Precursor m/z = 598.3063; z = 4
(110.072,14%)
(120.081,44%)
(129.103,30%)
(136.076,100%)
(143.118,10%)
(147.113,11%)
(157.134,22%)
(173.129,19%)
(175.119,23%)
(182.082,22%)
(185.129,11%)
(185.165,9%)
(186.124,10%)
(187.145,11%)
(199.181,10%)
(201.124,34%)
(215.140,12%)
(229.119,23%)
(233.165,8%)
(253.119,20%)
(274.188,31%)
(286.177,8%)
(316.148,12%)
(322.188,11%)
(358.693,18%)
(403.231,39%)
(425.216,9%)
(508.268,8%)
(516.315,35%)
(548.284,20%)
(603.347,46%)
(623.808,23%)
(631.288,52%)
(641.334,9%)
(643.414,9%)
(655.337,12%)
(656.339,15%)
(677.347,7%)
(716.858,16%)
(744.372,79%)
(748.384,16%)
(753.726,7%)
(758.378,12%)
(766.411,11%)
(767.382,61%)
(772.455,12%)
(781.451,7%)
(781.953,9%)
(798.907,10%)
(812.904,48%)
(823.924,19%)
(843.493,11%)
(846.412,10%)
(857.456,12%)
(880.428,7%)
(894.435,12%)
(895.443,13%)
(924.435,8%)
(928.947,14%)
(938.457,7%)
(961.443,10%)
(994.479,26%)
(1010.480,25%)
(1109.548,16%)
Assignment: MVREDILTSVHVDEYSLEVR
Estimated probability: 0.99
Other contenders: nothing close
PTMs: none
Monoisotopic mass: 2389.1948 Da
Precursor error: +0.6 ppm
Cleavages seen: 15 of 19
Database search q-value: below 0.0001
Neutral mass: 2389.196 Da
Marked peaks:
110.072: immonium H
136.076: immonium Y
173.129: int SL-CO
175.119: y1
187.145: int LT-CO
201.124: int SL
215.140: int LT
229.119: int DI
274.188: y2
316.148: b5^2+
403.231: y3
425.216: int TSVH
516.315: y4
603.347: y5
623.808: y10^2+
631.288: b5
641.334: b11^2+
716.858: y12^2+
744.372: b6
748.384: b13^2+
753.726: y19^3+
758.378: y13-H2O^2+
766.411: y6
767.382: y13^2+
812.904: b14^2+
823.924: y14^2+
857.456: b7
894.435: b15^2+
928.947: b16-H2O^2+
1010.480: y8
1109.548: y9

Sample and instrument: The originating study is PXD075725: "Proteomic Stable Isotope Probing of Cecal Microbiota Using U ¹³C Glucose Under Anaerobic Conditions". Proteolysis was carried out with trypsin. Spectra were acquired by HCD fragmentation; the instrument was Orbitrap Fusion Lumos.